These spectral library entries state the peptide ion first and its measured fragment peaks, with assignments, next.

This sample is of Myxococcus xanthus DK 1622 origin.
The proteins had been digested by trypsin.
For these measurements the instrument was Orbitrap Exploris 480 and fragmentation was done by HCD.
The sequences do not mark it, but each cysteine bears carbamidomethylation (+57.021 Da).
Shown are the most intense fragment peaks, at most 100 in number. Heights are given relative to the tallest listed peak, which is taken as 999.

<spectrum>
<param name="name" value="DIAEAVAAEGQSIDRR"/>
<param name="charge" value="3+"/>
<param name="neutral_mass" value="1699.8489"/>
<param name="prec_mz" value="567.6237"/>
<productMz>269.1243 271.6562 272.1242 282.1444 282.1816 287.1350 288.2030 297.1200 300.1555 306.1458 310.1774 316.1646 320.1276 331.2199 334.1767 351.1970 370.2259 374.7075 377.1839 400.2207 416.2262 417.2460 418.2607 420.2023 426.1619 429.1990 434.2024 449.2619 449.7613 451.2371 461.7622 480.2833 480.7458 491.2387 492.2340 516.3279 516.7644 517.3246 539.2446 542.3072 551.7838 553.2784 555.2783 556.2755 558.3029 561.6107 579.3532 584.3215 587.3175 601.3184 624.3102 629.4033 636.8365 643.3410 644.3446 654.3045 692.4584 692.8467 701.3680 701.8586 716.3722 718.8663 719.3745 727.8712 728.3687 728.8731 733.4045 734.4084 735.4128 736.8768 748.4103 756.4050 757.4516 758.4665 797.4393 798.4299 800.4528 814.4794 816.4602 821.4789 827.4514 828.4686 831.4445 833.4785 834.4832 836.4706 872.4529 884.4608 887.4833 898.5067 899.5015 900.4929 915.5256 922.5109 947.5684 949.5316 970.5355 983.4435 1014.4969 1085.5342</productMz>
<rel_int>41 15 64 15 21 42 81 35 122 46 32 64 40 150 37 24 18 17 56 18 57 92 31 24 46 31 15 20 22 40 30 56 15 42 18 100 18 33 22 44 148 18 15 18 68 15 57 28 16 198 26 134 364 110 148 42 48 20 416 215 27 22 23 15 25 25 33 65 87 999 44 21 78 23 16 17 16 170 18 44 18 43 18 33 58 22 18 18 96 40 86 23 270 27 25 20 18 23 17 24</rel_int>
<ann>"" "y4-NH3++" "internal AEA" "b3-H2O+" "" "" "" "" "b3+" "" "" "" "" "y2+" "" "" "" "" "" "" "y7++" "" "" "" "" "b4+" "" "" "" "" "" "" "y8++" "" "" "" "" "" "" "y4-NH3+" "y10++" "" "" "" "" "" "" "" "" "y11++" "" "" "y12++" "" "" "" "" "y13-NH3++" "" "" "" "" "" "y14-H2O++" "y14-NH3++" "y14-NH3++ isotope" "" "" "" "y14++" "" "y6-H2O+" "" "" "" "" "" "" "" "" "" "" "y7+" "" "" "" "" "" "" "" "" "" "" "" "" "" "" "" "y9-NH3+" "y10-NH3+"</ann>
</spectrum>
How sure: 0.99

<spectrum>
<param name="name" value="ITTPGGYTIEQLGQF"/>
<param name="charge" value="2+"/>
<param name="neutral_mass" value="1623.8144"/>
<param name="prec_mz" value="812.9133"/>
<productMz>258.1095 274.1027 276.1349 277.1177 294.1461 298.1776 299.1718 317.1118 334.1414 345.1378 351.1659 371.1907 372.1797 394.6632 410.2037 422.1986 427.2309 447.2245 458.2108 542.2878 556.2808 563.2714 571.2931 585.3222 589.2982 620.3292 657.3400 657.8357 690.3503 692.8644 718.3424 728.8824 755.3882 764.3683 773.3884 780.3346 788.3614 791.3991 803.9062 846.3983 869.4507 886.4875 904.4720 938.4535 939.4424 942.4643 947.4315 959.4822 968.4756 989.5043 991.0065 1009.4665 1016.5065 1033.5125 1123.4550 1124.5100 1125.5122 1135.5745 1143.6040 1144.5792 1161.5785 1309.6375 1365.6898 1397.6797</productMz>
<rel_int>395 226 785 999 481 915 569 216 773 303 414 322 285 206 312 185 285 192 414 244 217 272 350 265 284 299 279 288 434 323 492 530 238 247 452 295 226 312 426 614 230 316 250 359 384 245 333 469 232 246 266 357 346 305 447 659 687 218 453 416 561 341 265 272</rel_int>
<ann>"" "" "y2-H2O+" "y2-NH3+" "y2+" "b3-H2O+" "internal QLG" "" "y3-NH3+" "" "y3+" "internal IEQ" "" "" "" "" "internal QLGQ" "y4-NH3+" "" "" "" "" "" "" "internal PGGYTI" "" "" "" "b7+" "" "" "" "" "" "b8-H2O+" "" "" "b8+" "precursor-H2O++" "" "" "" "b9+" "" "" "" "" "" "" "" "" "" "" "b10+" "" "" "" "" "" "" "b11+" "y12+" "" ""</ann>
</spectrum>
How sure: 0.99

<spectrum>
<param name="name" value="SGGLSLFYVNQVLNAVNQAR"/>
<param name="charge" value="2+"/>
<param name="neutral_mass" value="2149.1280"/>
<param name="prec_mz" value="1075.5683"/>
<productMz>315.1655 327.5635 384.1906 399.1660 488.2561 489.2484 494.2079 497.2784 531.2566 587.3311 644.3463 652.3189 658.3733 659.3515 662.3429 697.3105 703.3368 772.4041 807.4078 825.4207 885.4918 924.4659 984.5614 995.4672 1070.4977 1112.6201 1199.0820 1226.6595 1276.6310 1277.6107 1297.5312 1325.7368 1393.6023 1395.6212 1488.7886 1540.7218 1541.7002 1604.7885 1605.8121 1635.8518 1836.9589</productMz>
<rel_int>161 134 321 187 341 134 99 123 151 231 219 111 150 124 166 275 491 425 232 153 753 245 403 221 158 283 129 999 166 157 143 604 564 209 942 306 210 306 157 537 161</rel_int>
<ann>"b4+" "" "b5-H2O+" "" "y4+" "" "" "b6-H2O+" "" "y5+" "b7-H2O+" "" "y6+" "" "b7+" "" "" "y7+" "b8-H2O+" "b8+" "y8+" "b9+" "y9+" "" "" "y10+" "" "y11+" "" "" "" "y12+" "" "" "y13+" "" "" "" "" "y14+" ""</ann>
</spectrum>
How sure: 0.99

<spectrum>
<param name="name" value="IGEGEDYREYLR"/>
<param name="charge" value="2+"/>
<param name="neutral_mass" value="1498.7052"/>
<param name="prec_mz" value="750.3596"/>
<productMz>271.1750 272.1605 288.2035 300.1548 357.1750 373.1385 377.1444 441.7295 449.2143 450.2403 451.2666 455.2299 486.2214 488.1618 490.2290 498.7462 499.2427 507.7537 562.2997 572.2756 580.3069 583.2446 592.2774 592.7700 593.2581 600.7858 602.2485 606.7622 649.3154 656.3031 656.7841 658.3273 663.3088 665.3022 676.3004 685.3090 693.8196 701.3920 702.3884 713.8566 719.4018 720.3543 721.8280 722.3129 725.3600 727.8664 728.3563 729.3486 732.8366 741.3559 741.8502 743.3727 776.3149 832.4413 833.4394 834.4290 882.4509 889.4037 899.4692 920.4141 932.5037 933.5090 983.4966 997.4744 1014.4981 1021.4667 1036.4451 1049.4567 1062.5526 1126.5040 1140.5442 1183.5455 1212.5098 1265.5476 1297.6031 1312.5684 1313.5951 1325.6031 1327.5793 1342.6359 1343.6292 1369.6044</productMz>
<rel_int>21 12 32 38 10 19 10 14 10 999 133 23 14 12 15 13 19 145 11 11 69 19 17 30 19 435 11 13 14 11 17 12 12 42 16 32 66 18 20 14 28 34 16 26 15 20 18 56 41 190 311 11 74 24 34 26 51 32 118 32 12 13 17 63 13 18 19 80 11 25 13 74 67 23 69 25 14 208 19 12 43 116</rel_int>
<ann>"y2-NH3+" "a3+" "y2+" "b3+" "b4+" "internal GEGE" "" "y6-NH3++" "internal YRE" "y6++" "y3+" "" "b5+" "" "" "y7-H2O++" "y7-NH3++" "y7++" "y4-H2O+" "y8++" "y4+" "b6-H2O+" "y9-NH3++" "" "" "y9++" "" "b10++" "" "y10-H2O++" "y10-NH3++" "" "b11++" "y10++" "" "y11-NH3++" "y11++" "" "" "" "" "" "" "" "" "" "" "" "" "precursor-H2O++" "precursor-NH3++" "" "" "" "" "" "y6-NH3+" "" "y6+" "b8+" "" "" "" "y7-NH3+" "y7+" "" "" "b9+" "" "y8-NH3+" "" "y9-NH3+" "b10+" "" "a11+" "y10-NH3+" "" "b11+" "" "" "" "y11-NH3+"</ann>
</spectrum>
How sure: 0.99

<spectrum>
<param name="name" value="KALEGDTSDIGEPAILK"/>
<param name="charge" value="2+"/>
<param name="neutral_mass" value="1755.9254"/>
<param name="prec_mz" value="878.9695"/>
<productMz>254.1855 260.1968 282.1805 284.1233 295.2133 296.1966 311.1715 313.1852 313.2242 314.1730 327.1649 367.2720 373.2809 395.2651 415.1813 424.2548 442.2661 444.3204 447.2332 499.2859 541.3708 541.4790 544.2691 548.8085 549.3133 581.3214 594.7919 596.3077 600.2917 608.7848 614.3151 642.3922 657.3135 670.4152 683.8322 684.3247 692.8310 712.4005 715.3597 718.2902 727.4355 735.3681 740.3743 749.3776 779.3959 788.3579 789.3721 802.3899 805.9220 806.4213 806.9340 807.4401 814.9328 815.4298 840.5171 850.4257 861.4332 861.9517 869.9670 870.4629 872.7667 873.1025 899.4158 901.4444 917.4208 928.5164 952.5032 955.5464 958.4758 1002.5078 1012.4993 1030.5027 1042.5731 1056.4888 1087.5217 1096.6095 1097.6031 1143.6229 1158.5472 1183.6415 1188.5698 1198.5608 1215.5629 1216.5698 1258.6526 1271.6317 1298.6417 1315.6744 1344.6322 1366.6689 1384.6594 1423.7925 1426.6891 1444.7164 1479.7285 1497.7438 1516.6788 1557.8000 1610.8240 1628.8466</productMz>
<rel_int>52 594 201 43 71 27 40 44 171 30 31 28 179 87 43 105 230 41 38 45 976 33 50 33 74 27 37 30 41 131 281 32 149 66 52 31 165 35 89 34 363 32 30 106 96 286 27 55 33 37 48 137 41 59 303 27 62 43 309 392 38 27 30 38 339 34 29 104 118 44 27 270 216 34 174 61 81 340 50 28 32 85 172 999 131 28 28 506 74 33 355 37 38 338 28 379 147 203 151 222</rel_int>
<ann>"" "y2+" "internal PAI" "internal GEP" "b3-H2O+" "b3-NH3+" "" "" "b3+" "internal ALE" "" "" "y3+" "internal PAIL" "internal LEGD" "b4-H2O+" "b4+" "y4+" "" "b5+" "y5+" "" "b11++" "" "" "" "" "b6-H2O+" "" "b12++" "b6+" "" "b13++" "y6+" "b14-H2O++" "b14-NH3++" "b14++" "" "b7+" "" "y7+" "" "b15-H2O++" "b15++" "y15++" "" "" "b8+" "b16++" "b16++ isotope" "" "" "y16++" "y16++ isotope" "y8+" "" "" "" "precursor-H2O++" "precursor-NH3++" "" "" "b9-H2O+" "" "b9+" "" "" "y9+" "" "a10+" "b10-H2O+" "b10+" "y10+" "" "b11+" "" "" "y11+" "" "" "a12+" "b12-H2O+" "" "b12+" "y12+" "" "y13-NH3+" "y13+" "" "" "b14+" "" "y14-H2O+" "y14+" "b15-H2O+" "b15+" "" "y15+" "b16+" "y16+"</ann>
</spectrum>
How sure: 0.99